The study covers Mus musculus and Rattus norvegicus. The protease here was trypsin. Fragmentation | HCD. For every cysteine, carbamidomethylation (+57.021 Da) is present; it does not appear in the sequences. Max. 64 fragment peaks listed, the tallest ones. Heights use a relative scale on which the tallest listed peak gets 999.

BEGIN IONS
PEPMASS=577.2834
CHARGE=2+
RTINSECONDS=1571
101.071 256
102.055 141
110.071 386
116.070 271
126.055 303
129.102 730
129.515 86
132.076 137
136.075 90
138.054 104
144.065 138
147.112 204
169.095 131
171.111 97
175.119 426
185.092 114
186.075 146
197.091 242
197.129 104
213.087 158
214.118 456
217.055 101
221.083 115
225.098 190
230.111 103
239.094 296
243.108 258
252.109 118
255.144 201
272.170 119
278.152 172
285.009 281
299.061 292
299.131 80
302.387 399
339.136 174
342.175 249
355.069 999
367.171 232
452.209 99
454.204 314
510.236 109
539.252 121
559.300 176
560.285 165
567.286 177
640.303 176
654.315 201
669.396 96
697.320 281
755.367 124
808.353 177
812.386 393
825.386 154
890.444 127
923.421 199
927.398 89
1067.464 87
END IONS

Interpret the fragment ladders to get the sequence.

The neutral mass is 1152.552 Da for the 2+ precursor at m/z 577.2834.

y series, reading in from the C-terminus, initial value water plus a proton (19.018):
y1 116.070: +97.052 = P
y2 230.111: +114.041 = N
y3 367.171: +137.060 = H
y4 454.204: +87.033 = S
y5 567.286: +113.082 = L/I
y6 654.315: +87.029 = S
y7 755.367: +101.052 = T
y8 812.386: +57.019 = G
End of the y ladder to MH+: 341.17 = a gap that this step does not resolve

b-ion series, N-terminus onward, starting at 1.007 (a proton):
b2 214.118: +213.111 = possibly G + R, or N + V
b3 342.175: +128.057 = Q

The steps fix <213.111>QGTSLSHNP, where a mass stands for residues that they leave open. L stands for leucine or isoleucine, which have the same mass.

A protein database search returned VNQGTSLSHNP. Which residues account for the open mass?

213.111: VN, 213.111 by calculation
Calculated mass 1152.552 Da; observed 1152.552 Da.

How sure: 0.99
Peaks accounted for: 101.071 -> imm(Q), 110.071 -> imm(H), 116.070 -> y1, 197.091 -> b2-NH3, 213.087 -> y2-NH3, 214.118 -> b2, 230.111 -> y2, 339.136 -> SHN internal, 342.175 -> b3, 367.171 -> y3, 454.204 -> y4, 567.286 -> y5, 654.315 -> y6, 755.367 -> y7, 812.386 -> y8, 923.421 -> y9-NH3